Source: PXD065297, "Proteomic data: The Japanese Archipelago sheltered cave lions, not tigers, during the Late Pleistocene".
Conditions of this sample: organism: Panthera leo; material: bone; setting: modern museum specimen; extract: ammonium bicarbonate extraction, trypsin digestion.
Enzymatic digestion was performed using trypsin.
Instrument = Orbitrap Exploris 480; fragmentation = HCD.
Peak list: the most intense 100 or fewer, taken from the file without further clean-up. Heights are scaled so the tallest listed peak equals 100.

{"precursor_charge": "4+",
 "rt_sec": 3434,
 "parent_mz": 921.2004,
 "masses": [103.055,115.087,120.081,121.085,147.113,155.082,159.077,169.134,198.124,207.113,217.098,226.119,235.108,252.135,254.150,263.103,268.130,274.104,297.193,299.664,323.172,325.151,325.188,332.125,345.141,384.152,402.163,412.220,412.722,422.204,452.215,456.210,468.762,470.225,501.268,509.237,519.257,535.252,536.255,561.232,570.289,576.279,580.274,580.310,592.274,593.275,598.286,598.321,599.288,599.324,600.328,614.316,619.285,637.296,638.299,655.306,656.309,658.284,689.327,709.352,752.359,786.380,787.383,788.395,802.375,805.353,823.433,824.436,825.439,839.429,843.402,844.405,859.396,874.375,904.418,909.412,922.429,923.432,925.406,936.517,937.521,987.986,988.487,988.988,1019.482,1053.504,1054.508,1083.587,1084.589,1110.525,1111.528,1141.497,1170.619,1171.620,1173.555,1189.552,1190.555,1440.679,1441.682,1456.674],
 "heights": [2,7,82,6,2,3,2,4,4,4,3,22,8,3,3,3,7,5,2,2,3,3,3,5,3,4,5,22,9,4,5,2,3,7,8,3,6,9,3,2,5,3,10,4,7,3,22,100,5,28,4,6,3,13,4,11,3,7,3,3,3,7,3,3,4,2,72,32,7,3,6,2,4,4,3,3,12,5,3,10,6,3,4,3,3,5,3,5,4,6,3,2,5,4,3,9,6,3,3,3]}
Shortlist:
1. TGDAGPVGPP(+15.99)GPP(+15.99)GPPGPP(+15.99)GPPSGGFDFSFLPQPPQEK (confidence 50%)
2. TGDAGPVGPP(+15.99)GPP(+15.99)GPP(+15.99)GPPGPPSGGFDFSFLPQPPQEK (confidence 15%)
Too few site-determining ions to place the modification firmly.
Precursor neutral mass: 3680.772 Da
Labelled peaks for the leading candidate:
- 120.081: imm F
- 121.085: imm F 13C
- 147.113: y1
- 155.082: internal-GP
- 159.077: b2
- 198.124: internal-PQ-CO
- 207.113: internal-FS-CO
- 217.098: internal-FS-H2O
- 226.119: internal-PQ
- 235.108: internal-FS
- 252.135: internal-GPP
- 254.150: internal-GPV
- 263.103: internal-FD
- 268.130: internal-GPP(+15.99)
- 274.104: b3
- 299.664: y5++
- 323.172: internal-PQP
- 325.151: internal-GPP(+15.99)G
- 325.188: internal-AGPV
- 345.141: b4
- 384.152: b5-H2O
- 402.163: b5
- 412.220: y7++
- 412.722: y7++ 13C
- 422.204: internal-P(+15.99)GPPG
- 452.215: internal-PPQE
- 468.762: y8++
- 501.268: y4
- 509.237: internal-P(+15.99)GPPSG
- 519.257: internal-PP(+15.99)GPPG
- 535.252: internal-PP(+15.99)GPP(+15.99)G
- 536.255: internal-PP(+15.99)GPP(+15.99)G 13C
- 561.232: internal-PSGGFD
- 570.289: a7
- 580.274: b7-H2O
- 580.310: y5-H2O
- 598.286: b7
- 598.321: y5
- 599.288: b7 13C
- 599.324: y5 13C
- 600.328: y5 13C2
- 637.296: b8-H2O
- 638.299: b8-H2O 13C
- 655.306: b8
- 656.309: b8 13C
- 709.352: y6-NH3
- 752.359: b9
- 823.433: y7
- 824.436: y7 13C
- 825.439: y7 13C2
- 904.418: b11-H2O
- 936.517: y8
- 937.521: y8 13C
- 987.986: y18++
- 988.487: y18++ 13C
- 988.988: y18++ 13C2
- 1019.482: b12
- 1083.587: y9
- 1084.589: y9 13C
- 1170.619: y10
- 1171.620: y10 13C
- 1189.552: b14
- 1190.555: b14 13C
- 1440.679: b17
- 1441.682: b17 13C